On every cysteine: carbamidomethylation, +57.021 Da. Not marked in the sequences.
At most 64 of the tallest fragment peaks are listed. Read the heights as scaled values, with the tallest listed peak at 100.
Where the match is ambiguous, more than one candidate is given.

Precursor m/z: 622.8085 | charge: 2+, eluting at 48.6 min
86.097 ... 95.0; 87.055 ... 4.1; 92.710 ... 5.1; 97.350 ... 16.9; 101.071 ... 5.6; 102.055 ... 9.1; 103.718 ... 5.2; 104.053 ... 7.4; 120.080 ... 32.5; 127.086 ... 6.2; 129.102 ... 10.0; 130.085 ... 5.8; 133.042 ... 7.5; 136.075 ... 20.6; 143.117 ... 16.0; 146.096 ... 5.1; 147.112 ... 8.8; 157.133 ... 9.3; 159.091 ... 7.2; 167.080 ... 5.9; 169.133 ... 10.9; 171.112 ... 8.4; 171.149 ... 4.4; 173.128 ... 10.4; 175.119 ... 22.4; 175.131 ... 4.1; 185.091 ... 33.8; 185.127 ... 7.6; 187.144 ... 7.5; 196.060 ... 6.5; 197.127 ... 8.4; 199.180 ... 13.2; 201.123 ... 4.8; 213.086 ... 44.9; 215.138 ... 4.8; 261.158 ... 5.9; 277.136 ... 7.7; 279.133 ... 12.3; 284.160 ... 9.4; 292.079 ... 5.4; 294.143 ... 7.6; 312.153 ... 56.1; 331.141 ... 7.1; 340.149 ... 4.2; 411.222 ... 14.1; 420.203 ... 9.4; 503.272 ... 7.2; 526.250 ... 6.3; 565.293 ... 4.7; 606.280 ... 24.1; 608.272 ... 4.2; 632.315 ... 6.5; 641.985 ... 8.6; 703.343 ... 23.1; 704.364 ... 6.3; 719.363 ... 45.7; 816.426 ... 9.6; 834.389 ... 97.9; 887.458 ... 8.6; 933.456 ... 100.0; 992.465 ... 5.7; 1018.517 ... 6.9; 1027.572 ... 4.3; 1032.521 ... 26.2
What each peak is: y1 175.119, y3 420.203, y4 606.280, y5 719.363, y6 834.389, y7 933.456, y8 1032.521, y9(2+) 565.293, b2 213.086, b3 312.153, b4 411.222, b5 526.250, b3-18 294.143, a2 185.091, a3 284.160, int PV-28 169.133, int PV 197.127, imm(L/I) 86.097, imm(N) 87.055, imm(M) 104.053, imm(W) 159.091
Likeliest peptide: DPVVDLWNMR (confident)
Theoretical neutral mass: 1243.6019 Da | Precursor mass error: +0.4 ppm | Matched intensity: 63% | Bonds covered: 8 of 9 | Organism: Canis lupus | Observed mass: 1243.602 Da | Order not fixed by the main ion series: N8-M9

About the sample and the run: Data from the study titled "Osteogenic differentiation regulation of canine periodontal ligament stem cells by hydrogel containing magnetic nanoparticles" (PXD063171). Species of origin: Canis lupus lupus. Conditions of this sample: material: periodontal ligament stem cells. The proteins were cleaved with trypsin. The experiment used Q Exactive as its mass spectrometer.